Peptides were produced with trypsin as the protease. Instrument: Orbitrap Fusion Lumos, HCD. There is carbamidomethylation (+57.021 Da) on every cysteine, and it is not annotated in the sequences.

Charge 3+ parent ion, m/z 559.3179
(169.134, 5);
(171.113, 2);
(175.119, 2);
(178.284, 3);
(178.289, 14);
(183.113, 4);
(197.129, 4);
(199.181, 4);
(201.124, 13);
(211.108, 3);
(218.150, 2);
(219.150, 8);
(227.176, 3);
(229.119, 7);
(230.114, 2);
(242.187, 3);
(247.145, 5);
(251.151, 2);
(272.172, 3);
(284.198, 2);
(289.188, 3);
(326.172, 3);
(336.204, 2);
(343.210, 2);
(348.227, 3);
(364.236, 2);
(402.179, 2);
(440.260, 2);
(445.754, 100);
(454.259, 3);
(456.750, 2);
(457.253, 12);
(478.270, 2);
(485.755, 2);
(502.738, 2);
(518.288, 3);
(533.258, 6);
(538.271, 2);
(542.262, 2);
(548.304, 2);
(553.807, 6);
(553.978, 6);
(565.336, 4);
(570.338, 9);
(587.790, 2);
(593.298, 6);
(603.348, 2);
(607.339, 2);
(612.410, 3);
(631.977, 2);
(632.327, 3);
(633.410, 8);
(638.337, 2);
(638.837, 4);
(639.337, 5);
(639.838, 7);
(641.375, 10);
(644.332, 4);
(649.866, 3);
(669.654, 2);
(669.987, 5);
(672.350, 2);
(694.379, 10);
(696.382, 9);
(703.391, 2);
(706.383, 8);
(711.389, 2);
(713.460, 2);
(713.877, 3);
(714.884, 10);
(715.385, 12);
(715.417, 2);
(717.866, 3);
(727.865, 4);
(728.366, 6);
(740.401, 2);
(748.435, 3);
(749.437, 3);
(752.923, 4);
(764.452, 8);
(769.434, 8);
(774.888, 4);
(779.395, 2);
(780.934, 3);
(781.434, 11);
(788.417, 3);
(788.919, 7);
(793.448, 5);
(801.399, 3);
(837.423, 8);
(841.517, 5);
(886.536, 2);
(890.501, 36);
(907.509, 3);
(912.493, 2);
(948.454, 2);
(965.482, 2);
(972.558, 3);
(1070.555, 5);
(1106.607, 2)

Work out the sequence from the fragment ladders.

Given a precursor m/z of 559.3179 and a charge of 3+, the neutral mass equals 1674.932 Da.

y ladder, read from the C-terminal end, beginning with water plus a proton (19.018):
y1 175.119: +156.101 = R
y2 272.172: +97.053 = P
y3 343.210: +71.038 = A
y4 457.253: +114.043 = N
y5 570.338: +113.085 = L/I
y6 641.375: +71.037 = A
y7 769.434: +128.059 = Q
y8 912.493: +143.059 = E(+14.02)
Last y ion to whole peptide (MH+): 763.45 = unidentified residues

Series: b; read from: N-terminus; start: a proton (1.007):
b2 251.151: +250.144 = maybe H + L/I; order not shown
b3 364.236: +113.085 = L/I
b? 633.410: +269.174 = maybe L/I + R; order not shown
b? 764.452: +131.042 = M
b? 907.509: +143.057 = E(+14.02)
b? 1106.607: +199.098 = maybe A + Q; order not shown

What the steps support is [250.144]L[269.174]ME[Methyl]QALNAPR; they leave the rest open. Mass does not tell L from I, so L stands for either.

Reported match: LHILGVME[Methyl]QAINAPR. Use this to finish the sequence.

250.144: LH, 250.143 by calculation
269.174: LGV, 269.174 by calculation
Total: 1674.924 Da calculated, 1674.932 Da from the precursor.

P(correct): 90%
Peak labels: 457.253 is y4 | 641.375 is y6 | 694.379 is b13-NH3^2 | 570.338 is y5 | 769.434 is y7 | 764.452 is b7 | 633.410 is b6 | 553.807 is b10^2 | 907.509 is b8 | 518.288 is b9^2 | 454.259 is b8^2 | 272.172 is y2 | 343.210 is y3 | 1106.607 is b10 | 175.119 is y1 | 364.236 is b3 | 251.151 is b2 | 912.493 is y8 | 456.750 is y8^2